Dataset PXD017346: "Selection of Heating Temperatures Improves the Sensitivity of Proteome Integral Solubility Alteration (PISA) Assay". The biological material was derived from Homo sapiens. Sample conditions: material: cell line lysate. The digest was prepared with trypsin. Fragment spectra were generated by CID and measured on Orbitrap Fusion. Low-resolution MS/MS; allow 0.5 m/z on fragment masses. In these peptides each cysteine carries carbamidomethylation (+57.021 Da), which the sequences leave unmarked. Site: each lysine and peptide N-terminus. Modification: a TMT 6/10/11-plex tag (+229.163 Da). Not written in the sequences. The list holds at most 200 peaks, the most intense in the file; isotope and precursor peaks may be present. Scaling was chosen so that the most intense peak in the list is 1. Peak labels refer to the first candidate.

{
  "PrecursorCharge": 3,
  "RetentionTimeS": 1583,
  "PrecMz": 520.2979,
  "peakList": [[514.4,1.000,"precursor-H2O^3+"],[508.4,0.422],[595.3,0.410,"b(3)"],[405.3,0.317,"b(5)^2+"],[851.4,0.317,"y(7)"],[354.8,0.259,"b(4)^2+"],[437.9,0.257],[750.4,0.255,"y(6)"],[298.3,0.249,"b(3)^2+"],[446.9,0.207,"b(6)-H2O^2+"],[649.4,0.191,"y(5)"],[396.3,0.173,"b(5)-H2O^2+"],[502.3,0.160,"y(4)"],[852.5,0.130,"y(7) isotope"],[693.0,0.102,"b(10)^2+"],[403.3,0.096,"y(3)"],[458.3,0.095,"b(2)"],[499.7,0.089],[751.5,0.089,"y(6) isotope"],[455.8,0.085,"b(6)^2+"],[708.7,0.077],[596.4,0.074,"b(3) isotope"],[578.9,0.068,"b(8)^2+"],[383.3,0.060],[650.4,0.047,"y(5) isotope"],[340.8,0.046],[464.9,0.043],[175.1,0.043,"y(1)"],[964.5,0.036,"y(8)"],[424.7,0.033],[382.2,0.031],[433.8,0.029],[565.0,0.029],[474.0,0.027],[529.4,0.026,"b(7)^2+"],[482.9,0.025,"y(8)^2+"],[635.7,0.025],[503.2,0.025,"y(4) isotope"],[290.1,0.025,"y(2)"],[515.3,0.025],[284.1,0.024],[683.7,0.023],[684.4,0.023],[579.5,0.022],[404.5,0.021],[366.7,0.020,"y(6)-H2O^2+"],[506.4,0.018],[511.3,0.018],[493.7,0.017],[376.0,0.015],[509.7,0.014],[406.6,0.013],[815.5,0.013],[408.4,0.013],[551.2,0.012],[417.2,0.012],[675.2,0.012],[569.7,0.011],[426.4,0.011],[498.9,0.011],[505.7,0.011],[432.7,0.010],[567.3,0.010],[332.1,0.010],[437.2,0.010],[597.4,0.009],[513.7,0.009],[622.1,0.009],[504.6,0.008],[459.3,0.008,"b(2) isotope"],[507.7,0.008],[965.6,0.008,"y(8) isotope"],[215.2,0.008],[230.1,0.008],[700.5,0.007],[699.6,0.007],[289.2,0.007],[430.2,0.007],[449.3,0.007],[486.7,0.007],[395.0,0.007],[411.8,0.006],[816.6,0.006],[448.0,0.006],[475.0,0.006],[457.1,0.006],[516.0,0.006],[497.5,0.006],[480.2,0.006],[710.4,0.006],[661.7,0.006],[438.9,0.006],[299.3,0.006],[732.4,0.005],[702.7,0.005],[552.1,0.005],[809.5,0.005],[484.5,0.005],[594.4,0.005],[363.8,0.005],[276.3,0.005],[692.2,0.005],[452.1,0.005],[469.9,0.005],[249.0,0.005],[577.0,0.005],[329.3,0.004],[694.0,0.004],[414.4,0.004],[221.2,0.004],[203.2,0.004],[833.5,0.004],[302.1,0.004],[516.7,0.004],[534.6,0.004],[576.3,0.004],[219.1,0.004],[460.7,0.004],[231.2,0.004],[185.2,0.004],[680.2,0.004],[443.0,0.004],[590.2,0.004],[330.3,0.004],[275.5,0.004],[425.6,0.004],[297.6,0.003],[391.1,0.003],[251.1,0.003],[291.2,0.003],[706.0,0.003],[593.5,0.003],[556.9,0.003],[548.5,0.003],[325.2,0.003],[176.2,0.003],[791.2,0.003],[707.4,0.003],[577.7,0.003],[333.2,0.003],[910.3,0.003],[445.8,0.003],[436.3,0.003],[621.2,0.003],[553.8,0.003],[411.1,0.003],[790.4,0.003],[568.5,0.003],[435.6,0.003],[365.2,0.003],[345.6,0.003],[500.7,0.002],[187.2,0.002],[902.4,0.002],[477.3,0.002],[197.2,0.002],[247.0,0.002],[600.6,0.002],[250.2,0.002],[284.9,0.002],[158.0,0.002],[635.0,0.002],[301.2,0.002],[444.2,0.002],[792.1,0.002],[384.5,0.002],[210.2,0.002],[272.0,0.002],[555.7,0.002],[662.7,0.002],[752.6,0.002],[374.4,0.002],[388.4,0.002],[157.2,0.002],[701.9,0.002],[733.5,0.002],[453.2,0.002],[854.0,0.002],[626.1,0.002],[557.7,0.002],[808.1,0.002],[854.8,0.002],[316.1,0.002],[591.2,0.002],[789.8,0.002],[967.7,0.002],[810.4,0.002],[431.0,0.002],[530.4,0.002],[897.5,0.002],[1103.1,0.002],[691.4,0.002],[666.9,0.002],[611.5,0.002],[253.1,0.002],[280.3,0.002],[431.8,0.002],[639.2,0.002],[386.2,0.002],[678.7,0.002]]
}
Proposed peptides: {"VEHLTTFVLDR": 0.99}
Molecular formula: C68[13C]4H116N17[15N]O20
Monoisotopic mass: 1557.8718 Da
Explained intensity: 69%
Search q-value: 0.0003
Species: Homo sapiens
Measured neutral mass: 1557.872 Da
Order not fixed by the main ion series: V1-E2